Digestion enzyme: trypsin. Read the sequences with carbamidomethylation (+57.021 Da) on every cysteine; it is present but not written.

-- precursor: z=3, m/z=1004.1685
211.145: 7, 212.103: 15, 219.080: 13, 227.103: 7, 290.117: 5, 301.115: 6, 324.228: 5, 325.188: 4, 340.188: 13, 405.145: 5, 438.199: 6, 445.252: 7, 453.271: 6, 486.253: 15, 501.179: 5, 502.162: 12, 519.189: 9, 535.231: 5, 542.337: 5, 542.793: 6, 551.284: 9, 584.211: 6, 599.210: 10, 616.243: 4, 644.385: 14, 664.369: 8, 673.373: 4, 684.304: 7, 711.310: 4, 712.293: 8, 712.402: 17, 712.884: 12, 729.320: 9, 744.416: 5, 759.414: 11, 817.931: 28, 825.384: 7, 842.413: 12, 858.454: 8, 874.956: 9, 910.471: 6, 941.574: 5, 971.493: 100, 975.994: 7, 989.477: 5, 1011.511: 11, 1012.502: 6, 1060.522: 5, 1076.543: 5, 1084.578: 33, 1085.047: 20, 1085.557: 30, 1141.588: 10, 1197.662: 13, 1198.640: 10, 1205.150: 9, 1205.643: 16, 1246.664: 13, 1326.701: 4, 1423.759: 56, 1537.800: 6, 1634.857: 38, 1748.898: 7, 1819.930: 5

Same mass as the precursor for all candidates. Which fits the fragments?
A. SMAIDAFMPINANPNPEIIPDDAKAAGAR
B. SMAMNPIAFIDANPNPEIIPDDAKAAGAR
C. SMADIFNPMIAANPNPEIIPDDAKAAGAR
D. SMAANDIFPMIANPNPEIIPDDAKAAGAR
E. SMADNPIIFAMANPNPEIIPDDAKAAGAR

E fits best.

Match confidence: 99%
Peak labels: y10 971.493; y14 1423.759; y16 1634.857; y11 1084.578; y21²⁺ M+1 1085.557; y16²⁺ 817.931; y21²⁺ 1085.047; y10²⁺ 486.253; int NP 212.103; y7 644.385; y12 1197.662; y24²⁺ 1246.664; b2 219.080; int PEI 340.188; b5-NH3 502.162; b8 842.413; y8 759.414; y20²⁺ 1011.511; y22²⁺ 1141.588; b6-NH3 599.210; b7 729.320; b5 519.189; y17²⁺ 874.956; int PNPEI 551.284; int PNPEII 664.369; b7-NH3 712.293; int PE 227.103; int PI 211.145; y17 1748.898; b8-NH3 825.384; y5 445.252; y19²⁺ 975.994; y15 1537.800; int PEII 453.271; y11²⁺ 542.793; int ADN 301.115; y18²⁺ 910.471; int PNPE 438.199; b4 405.145; b3 290.117; int PIIFA 542.337; b9 989.477; y18 1819.930; b10 1060.522; int PII 324.228; b5-H2O 501.179; y21-NH3²⁺ 1076.543; int NPI 325.188; y13 1326.701; b7-H2O 711.310; int PIIFAM 673.373; b6 616.243